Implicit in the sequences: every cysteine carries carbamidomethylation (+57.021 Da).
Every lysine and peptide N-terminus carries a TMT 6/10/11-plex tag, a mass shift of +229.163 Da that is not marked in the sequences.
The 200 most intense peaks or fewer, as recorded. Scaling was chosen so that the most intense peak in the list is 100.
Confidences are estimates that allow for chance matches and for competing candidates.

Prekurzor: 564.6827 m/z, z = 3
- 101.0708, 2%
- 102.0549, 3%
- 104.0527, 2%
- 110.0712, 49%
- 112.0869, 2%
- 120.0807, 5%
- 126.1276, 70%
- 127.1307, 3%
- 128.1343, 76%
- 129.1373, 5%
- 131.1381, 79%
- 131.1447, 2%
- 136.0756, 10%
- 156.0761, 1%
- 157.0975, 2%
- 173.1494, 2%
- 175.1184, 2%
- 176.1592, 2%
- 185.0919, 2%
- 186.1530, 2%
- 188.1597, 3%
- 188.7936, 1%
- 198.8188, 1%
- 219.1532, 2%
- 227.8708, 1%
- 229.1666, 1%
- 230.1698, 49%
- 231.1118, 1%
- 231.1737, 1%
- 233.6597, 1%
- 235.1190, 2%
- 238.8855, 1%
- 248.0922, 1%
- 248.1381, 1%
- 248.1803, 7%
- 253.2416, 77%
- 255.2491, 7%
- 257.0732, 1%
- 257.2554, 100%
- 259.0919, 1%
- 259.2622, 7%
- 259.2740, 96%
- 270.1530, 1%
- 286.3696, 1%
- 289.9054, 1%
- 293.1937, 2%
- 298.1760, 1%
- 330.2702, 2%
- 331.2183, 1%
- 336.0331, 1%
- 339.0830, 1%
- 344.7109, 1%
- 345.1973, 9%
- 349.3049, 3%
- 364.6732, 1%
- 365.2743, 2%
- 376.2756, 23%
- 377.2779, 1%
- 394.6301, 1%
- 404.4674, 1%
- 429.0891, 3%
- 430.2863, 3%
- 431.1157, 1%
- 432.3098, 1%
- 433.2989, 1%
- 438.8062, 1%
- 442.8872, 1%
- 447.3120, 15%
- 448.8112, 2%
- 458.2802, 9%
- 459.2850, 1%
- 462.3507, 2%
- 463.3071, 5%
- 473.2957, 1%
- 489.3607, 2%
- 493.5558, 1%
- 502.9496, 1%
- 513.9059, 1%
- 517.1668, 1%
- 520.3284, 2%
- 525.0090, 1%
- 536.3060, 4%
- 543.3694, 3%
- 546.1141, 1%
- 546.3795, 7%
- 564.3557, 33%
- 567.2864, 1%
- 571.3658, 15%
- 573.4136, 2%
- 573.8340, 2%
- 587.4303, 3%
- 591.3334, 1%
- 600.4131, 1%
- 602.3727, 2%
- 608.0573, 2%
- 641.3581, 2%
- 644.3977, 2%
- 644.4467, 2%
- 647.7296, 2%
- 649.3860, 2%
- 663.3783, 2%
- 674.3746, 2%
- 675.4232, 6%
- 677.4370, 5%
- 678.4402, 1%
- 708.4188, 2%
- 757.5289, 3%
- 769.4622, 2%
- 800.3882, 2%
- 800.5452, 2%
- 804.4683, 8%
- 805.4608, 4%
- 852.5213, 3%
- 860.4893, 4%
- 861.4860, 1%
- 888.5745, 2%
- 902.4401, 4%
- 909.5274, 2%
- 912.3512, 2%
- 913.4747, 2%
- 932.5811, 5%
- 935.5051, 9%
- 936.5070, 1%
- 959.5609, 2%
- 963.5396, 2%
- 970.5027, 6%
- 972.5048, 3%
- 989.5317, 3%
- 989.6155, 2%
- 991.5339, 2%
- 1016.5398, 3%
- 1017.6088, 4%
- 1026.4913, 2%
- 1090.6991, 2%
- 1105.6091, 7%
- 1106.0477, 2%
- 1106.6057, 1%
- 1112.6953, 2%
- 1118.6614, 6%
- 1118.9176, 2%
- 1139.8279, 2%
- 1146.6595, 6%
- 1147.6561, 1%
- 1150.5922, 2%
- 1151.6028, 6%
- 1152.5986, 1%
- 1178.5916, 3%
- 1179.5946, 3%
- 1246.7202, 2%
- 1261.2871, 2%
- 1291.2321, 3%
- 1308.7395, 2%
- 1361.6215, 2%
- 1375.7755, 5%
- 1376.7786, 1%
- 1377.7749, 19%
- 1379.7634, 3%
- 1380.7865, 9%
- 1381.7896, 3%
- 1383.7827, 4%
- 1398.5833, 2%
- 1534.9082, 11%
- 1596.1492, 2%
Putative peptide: KGLMEEVAK
Assignment confidence: 0.90
Mods: only the fixed ones | Monoisotopic mass: 1691.0260 Da | Mass error: +0.2 ppm | Explained intensity: 36% | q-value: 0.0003 | From protein: Large ribosomal subunit protein eL24 (MGAL_10B009541, A0A8B6C757) | Protein positions: 61-69 | Order not shown by the fragments: none
Assignments: imm. E at 102.0549; imm. M at 104.0527; tag reporter at 126.1276; tag reporter at 127.1307; tag reporter at 128.1343; tag reporter at 129.1373; tag reporter at 131.1381; tag reporter at 131.1447; whole tag at 230.1698; whole tag isotope at 231.1737; y1 at 376.2756; y1 isotope at 377.2779; y2-NH3 at 430.2863; y2 at 447.3120; y3 at 546.3795; b6++ at 573.8340; b1 at 587.4303; b2 at 644.4467; y4 at 675.4232; b3 at 757.5289; y5 at 804.4683; b4 at 888.5745; y6 at 935.5051; y6 isotope at 936.5070; a5 at 989.6155; b5 at 1017.6088; y8 at 1105.6091; y8 isotope at 1106.6057; a6 at 1118.6614; b6 at 1146.6595; b6 isotope at 1147.6561

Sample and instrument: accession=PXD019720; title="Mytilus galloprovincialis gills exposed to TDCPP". The sample originates from Mytilus galloprovincialis. Recorded for this sample: run type: fraction series; material: gills; mixed conditions: control, solvent control (acetone) and TDCPP 10 µg/L at 7 and 28 days; extract: high pH reversed-phase peptide fraction; fraction: fraction 6. The digestion used trypsin. The instrument was LTQ Orbitrap Elite.